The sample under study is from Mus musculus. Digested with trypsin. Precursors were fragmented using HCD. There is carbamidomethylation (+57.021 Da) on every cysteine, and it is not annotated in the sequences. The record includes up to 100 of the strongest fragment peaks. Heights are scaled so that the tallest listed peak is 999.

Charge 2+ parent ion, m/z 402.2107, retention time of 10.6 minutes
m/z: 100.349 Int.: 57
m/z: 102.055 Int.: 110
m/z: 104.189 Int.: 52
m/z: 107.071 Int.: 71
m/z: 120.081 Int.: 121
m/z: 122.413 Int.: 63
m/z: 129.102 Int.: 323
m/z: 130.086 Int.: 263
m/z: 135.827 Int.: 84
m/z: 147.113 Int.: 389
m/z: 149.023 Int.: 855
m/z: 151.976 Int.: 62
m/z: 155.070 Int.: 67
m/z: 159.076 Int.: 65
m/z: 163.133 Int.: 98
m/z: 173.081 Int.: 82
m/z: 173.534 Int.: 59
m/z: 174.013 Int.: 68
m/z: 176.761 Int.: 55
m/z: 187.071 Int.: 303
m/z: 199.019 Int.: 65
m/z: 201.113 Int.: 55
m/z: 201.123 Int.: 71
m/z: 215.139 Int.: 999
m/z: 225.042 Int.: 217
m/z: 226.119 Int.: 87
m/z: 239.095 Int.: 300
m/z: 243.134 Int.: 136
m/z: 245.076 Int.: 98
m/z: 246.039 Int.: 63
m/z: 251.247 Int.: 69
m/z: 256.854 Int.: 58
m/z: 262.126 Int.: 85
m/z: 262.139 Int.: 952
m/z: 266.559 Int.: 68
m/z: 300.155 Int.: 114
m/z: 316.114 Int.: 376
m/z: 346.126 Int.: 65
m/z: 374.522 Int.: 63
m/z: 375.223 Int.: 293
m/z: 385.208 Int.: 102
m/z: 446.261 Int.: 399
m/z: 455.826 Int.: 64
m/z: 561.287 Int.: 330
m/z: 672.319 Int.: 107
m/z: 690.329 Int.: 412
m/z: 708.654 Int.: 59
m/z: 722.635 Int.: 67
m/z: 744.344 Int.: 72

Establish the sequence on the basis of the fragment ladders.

Converting the precursor at m/z 402.2107 (2+) to neutral mass gives 802.407 Da.

We read the y series from the C-terminus, starting from water plus a proton (19.018):
y1 147.113: +128.095 = K
y2 262.139: +115.026 = D
y3 375.223: +113.084 = L/I
y4 446.261: +71.038 = A
y5 561.287: +115.026 = D
y6 690.329: +129.042 = E
Step from the last y ion to MH+: 113.09 = L/I

The matched peptide is LEDALDK, calculated mass 802.407 Da. Caveat: nothing in these steps tells L from I.

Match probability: 0.99
Fragment matches: 147.113 y1; 262.139 y2; 375.223 y3; 446.261 y4; 561.287 y5; 690.329 y6; 243.134 b2; 129.102 y1-H2O; 130.086 y1-NH3; 672.319 y6-H2O; 215.139 a2; 159.076 internal DA-CO; 187.071 internal DA; 245.076 internal ED; 300.155 internal DAL; 316.114 internal EDA; 102.055 imm. E